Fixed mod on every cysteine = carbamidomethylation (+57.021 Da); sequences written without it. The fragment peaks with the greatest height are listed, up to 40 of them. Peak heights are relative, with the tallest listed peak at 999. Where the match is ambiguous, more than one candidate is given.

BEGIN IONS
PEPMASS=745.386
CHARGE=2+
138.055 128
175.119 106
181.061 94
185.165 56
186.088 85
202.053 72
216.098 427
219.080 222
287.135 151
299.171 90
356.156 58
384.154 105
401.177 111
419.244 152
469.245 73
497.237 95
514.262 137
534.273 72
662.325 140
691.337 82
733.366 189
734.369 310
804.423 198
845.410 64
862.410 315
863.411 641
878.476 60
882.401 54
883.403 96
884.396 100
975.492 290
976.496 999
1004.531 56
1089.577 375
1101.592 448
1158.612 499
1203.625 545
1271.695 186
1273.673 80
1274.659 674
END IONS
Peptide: AM(+15.99)IGPSILNSDLSR [98%]
PTMs: oxidation on M2; Formula: C62H108N18O22S; Intensity explained: 21%; Backbone bonds with an ion: 7 of 13; Species: Trichoplusia ni; Observed mass: 1488.757 Da; Order not shown by the fragments: A1-M2, S6-I7, N9-S13
Explained peaks: 175.119 = y1; 219.080 = b2; 691.337 = y6; 804.423 = y7; 1004.531 = y9; 1101.592 = y10; 1158.612 = y11; 1271.695 = y12
Probable co-eluting peptide: SQANLLEAQDMIR/2 at m/z 744.88, with 216.098 = b2; 287.135 = b3; 401.177 = b4; 419.244 = y3; 514.262 = b5; 534.273 = y4; 662.325 = y5; 733.366 = y6; 862.410 = y7; 975.492 = y8

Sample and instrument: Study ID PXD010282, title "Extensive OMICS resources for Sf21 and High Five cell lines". Organisms in this study: Spodoptera frugiperda and Trichoplusia ni. Sample details: strain: High Five; material: cells; extract: tryptic peptides, high pH reversed-phase prefractionated; method: MaxQuant Andromeda peak list, HCD FTMS. Protease: trypsin. Multiply charged fragments may be listed at their singly charged m/z, since the data were charge-deconvoluted.